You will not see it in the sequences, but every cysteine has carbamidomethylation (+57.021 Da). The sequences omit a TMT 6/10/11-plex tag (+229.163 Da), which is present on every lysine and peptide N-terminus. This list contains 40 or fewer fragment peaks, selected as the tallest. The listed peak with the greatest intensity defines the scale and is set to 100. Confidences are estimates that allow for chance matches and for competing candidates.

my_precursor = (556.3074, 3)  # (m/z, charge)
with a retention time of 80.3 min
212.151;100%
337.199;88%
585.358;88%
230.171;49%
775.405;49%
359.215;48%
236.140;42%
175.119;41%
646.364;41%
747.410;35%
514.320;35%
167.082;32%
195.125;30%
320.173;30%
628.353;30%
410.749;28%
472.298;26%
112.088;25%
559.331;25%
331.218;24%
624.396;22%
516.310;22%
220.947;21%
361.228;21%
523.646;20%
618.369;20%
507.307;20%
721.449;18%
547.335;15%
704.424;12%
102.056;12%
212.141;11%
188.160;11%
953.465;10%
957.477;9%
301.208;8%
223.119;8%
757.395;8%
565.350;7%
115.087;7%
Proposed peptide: AVGGAPS(+79.97)PPPPVRR 99%
Elemental formula: C68[13C]4H121N21[15N]O21P
Mass error: +5.1 ppm
Cleavages seen: 7 of 13
Species: Mus musculus
Annotation:
212.151;100% unknown
337.199;88% unknown
585.358;88% b5+
230.171;49% whole tag
775.405;49% unknown
359.215;48% unknown
236.140;42% unknown
175.119;41% y1+
646.364;41% unknown
747.410;35% unknown
514.320;35% b4+
167.082;32% unknown
195.125;30% unknown
320.173;30% unknown
628.353;30% unknown
410.749;28% unknown
472.298;26% unknown
112.088;25% imm(R-NH3)
559.331;25% unknown
331.218;24% y2+
624.396;22% y5+
516.310;22% unknown
220.947;21% unknown
361.228;21% y6++
523.646;20% precursor-H3PO4+++
618.369;20% unknown
507.307;20% unknown
721.449;18% y6+
547.335;15% int. PPPVR
704.424;12% y6-NH3+
102.056;12% unknown
212.141;11% unknown
188.160;11% unknown
953.465;10% unknown
957.477;9% unknown
301.208;8% b1+
223.119;8% unknown
757.395;8% unknown
565.350;7% unknown
115.087;7% unknown

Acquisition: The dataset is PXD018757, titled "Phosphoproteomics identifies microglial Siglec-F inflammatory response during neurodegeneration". In terms of species, the sample is from Mus musculus. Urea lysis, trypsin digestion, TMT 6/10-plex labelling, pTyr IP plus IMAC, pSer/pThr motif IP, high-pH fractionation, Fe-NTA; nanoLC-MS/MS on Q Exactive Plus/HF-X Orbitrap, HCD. Sample conditions: method: TMT labelled, phosphopeptide enrichment, LC-MS/MS. Peptides were generated by digestion with trypsin. Fragmentation method: HCD.